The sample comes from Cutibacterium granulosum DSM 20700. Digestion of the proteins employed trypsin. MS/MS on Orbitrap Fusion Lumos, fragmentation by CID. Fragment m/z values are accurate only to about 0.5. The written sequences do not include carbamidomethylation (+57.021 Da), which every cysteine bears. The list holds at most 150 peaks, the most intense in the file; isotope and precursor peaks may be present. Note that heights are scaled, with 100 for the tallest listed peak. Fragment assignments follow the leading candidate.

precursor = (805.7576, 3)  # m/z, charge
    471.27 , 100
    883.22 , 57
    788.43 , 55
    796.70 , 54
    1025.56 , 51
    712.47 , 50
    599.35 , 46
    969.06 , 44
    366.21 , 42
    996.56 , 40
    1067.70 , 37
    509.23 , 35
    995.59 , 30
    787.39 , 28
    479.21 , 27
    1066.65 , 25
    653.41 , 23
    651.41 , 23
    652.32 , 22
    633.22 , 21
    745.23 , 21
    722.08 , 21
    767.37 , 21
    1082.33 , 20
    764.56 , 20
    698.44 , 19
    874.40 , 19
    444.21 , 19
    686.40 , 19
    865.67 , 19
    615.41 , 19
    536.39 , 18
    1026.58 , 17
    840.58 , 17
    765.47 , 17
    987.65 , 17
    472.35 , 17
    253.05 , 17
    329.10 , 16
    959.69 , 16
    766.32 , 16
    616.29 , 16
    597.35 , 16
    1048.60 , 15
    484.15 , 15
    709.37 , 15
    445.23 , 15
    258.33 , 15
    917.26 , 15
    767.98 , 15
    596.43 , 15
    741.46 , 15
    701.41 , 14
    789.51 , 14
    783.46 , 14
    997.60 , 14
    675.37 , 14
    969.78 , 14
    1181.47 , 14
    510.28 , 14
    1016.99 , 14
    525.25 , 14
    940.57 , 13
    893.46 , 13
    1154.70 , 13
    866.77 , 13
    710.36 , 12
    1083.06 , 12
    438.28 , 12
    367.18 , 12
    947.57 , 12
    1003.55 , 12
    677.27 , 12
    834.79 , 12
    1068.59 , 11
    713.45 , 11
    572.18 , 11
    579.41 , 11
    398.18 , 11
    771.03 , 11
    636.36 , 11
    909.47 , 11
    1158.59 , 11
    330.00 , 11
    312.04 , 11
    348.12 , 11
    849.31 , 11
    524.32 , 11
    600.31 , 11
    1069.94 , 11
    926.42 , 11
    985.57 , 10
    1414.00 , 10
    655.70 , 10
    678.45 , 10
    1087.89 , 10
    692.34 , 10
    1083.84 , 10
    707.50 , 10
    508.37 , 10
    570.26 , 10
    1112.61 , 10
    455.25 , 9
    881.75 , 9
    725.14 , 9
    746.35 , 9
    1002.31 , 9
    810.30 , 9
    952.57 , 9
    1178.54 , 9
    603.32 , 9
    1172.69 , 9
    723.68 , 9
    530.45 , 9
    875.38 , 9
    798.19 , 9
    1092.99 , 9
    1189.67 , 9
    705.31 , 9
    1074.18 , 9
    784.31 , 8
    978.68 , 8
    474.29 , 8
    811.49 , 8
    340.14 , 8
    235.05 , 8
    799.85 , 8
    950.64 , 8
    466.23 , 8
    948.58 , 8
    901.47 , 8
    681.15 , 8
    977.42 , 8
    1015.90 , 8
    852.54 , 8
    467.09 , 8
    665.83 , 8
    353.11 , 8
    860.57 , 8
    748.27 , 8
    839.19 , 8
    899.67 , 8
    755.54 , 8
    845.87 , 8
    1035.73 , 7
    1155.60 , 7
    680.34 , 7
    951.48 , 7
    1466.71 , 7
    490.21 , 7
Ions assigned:
mz,ion
471.27,y_4
599.35,y_5
712.47,y_6
840.58,y_7
707.50,y_13²⁺
883.22,y_16²⁺
940.57,y_17²⁺
969.06,y_18²⁺
1025.56,y_19²⁺
1082.33,y_20²⁺
253.05,b_2
366.21,b_3
479.21,b_4
536.39,b_5
651.41,b_6
444.21,b_8²⁺
530.45,b_10²⁺
1158.59,b_11
653.41,b_12²⁺
852.54,b_16²⁺
788.43,b_7 or b_15²⁺
367.18,b_3 isotope
472.35,y_4 isotope
600.31,y_5 isotope
713.45,y_6 isotope
Interpretation: DHLLGDHVDGVFAAQQIKPQAR, 0.99
Modified residues: none; Formula: C106H167N33O32; Theoretical neutral mass: 2414.2455 Da; Intensity explained: 30%; Backbone bonds with an ion: 14 of 21; Source protein: Endonuclease NucS (nucS, U1GIK2); Protein positions: 209-230; Taxon: Cutibacterium granulosum; Neutral mass: 2414.251 Da; Order not fixed by the main ion series: D1-H2, H7-V8, A13-Q15, P19-R22